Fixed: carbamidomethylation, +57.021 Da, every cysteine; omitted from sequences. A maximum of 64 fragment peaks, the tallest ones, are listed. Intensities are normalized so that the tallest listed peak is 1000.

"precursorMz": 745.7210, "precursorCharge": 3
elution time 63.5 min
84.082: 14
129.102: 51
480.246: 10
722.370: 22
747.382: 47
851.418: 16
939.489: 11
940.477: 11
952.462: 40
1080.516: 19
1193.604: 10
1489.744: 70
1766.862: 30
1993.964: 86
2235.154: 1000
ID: LKNLSQDDKLQTELEFEGK
P(correct): 99%
Matched intensity: 90% | Stretches of unproven order: L1-K2, S5-K9, L14-E15, F16-K19
What each peak is: {"480.246": "y(4)", "722.370": "y(6)", "851.418": "y(7)", "952.462": "y(8)", "1080.516": "y(9)", "1193.604": "y(10)", "1766.862": "y(15)", "940.477": "y(16)++", "1993.964": "y(17)", "129.102": "y(1)-H2O", "2235.154": "parent"}

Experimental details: Organism of origin: Pseudomonas fluorescens. Sample conditions: material: cells; medium: BHI broth; time: 24 h growth; extract: whole-cell lysate, tryptic digest. Digest: trypsin. Data acquired on TripleTOF 6600.